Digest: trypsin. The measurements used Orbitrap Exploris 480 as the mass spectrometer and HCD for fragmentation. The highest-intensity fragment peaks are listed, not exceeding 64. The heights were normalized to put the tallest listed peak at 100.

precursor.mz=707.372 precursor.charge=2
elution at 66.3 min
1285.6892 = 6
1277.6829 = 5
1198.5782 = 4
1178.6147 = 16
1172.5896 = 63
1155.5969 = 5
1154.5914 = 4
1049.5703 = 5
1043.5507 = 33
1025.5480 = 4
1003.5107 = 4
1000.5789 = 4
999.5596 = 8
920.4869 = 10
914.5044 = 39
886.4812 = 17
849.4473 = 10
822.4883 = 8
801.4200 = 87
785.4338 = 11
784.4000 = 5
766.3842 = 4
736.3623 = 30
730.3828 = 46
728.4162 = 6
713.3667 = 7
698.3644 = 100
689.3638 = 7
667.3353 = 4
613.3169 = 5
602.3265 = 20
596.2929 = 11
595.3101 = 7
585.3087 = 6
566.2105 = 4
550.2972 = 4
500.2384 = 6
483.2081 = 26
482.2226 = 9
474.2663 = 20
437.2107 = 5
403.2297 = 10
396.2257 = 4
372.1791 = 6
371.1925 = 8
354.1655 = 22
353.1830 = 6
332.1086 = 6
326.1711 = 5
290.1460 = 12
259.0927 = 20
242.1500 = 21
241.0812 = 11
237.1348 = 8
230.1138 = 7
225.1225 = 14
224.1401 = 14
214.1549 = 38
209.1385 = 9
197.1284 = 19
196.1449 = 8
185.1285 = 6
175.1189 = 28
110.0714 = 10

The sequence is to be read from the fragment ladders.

Precursor at m/z 707.372 and 2+, hence neutral mass 1412.729 Da.

y series, reading in from the C-terminus, initial value water plus a proton (19.018):
y1 175.1189: +156.1011 = R
y2 290.1460: +115.0271 = D
y3 403.2297: +113.0837 = L/I
y4 474.2663: +71.0366 = A
y5 602.3265: +128.0602 = Q
y6 730.3828: +128.0563 = Q
y7 801.4200: +71.0372 = A
y8 914.5044: +113.0844 = L/I
y9 1043.5507: +129.0463 = E
y10 1172.5896: +129.0389 = E
MH+ - last y ion: 241.15 = a gap consistent with L/I + Q

The b ions, taken from the N-terminus, build up from a proton (1.007):
b2 242.1500: +241.1427 = a gap consistent with L/I + Q
b3 371.1925: +129.0425 = E
b4 500.2384: +129.0459 = E
b5 613.3169: +113.0785 = L/I

Reading, N- to C-terminus: [241.1427 Da]EELAQQALDR (unresolved stretches are given as masses). Each L may be isoleucine.

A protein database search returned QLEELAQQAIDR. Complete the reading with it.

QL accounts for the 241.1427 gap (calc. 241.143).
The whole peptide comes to 1412.726 Da, against 1412.729 measured.

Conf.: very strong, 99%
Annotation:
* 175.1189 = y1
* 185.1285 = LA internal
* 214.1549 = a2
* 224.1401 = b2-H2O
* 225.1225 = b2-NH3
* 241.0812 = EE-H2O internal
* 242.1500 = b2
* 259.0927 = EE internal
* 290.1460 = y2
* 353.1830 = b3-H2O
* 354.1655 = b3-NH3
* 371.1925 = b3
* 372.1791 = LEE internal
* 403.2297 = y3
* 474.2663 = y4
* 482.2226 = b4-H2O
* 483.2081 = b4-NH3
* 500.2384 = b4
* 595.3101 = b5-H2O
* 596.2929 = b5-NH3
* 602.3265 = y5
* 613.3169 = b5
* 667.3353 = b6-NH3
* 698.3644 = precursor-H2O++
* 730.3828 = y6
* 784.4000 = y7-NH3
* 801.4200 = y7
* 914.5044 = y8
* 1043.5507 = y9
* 1172.5896 = y10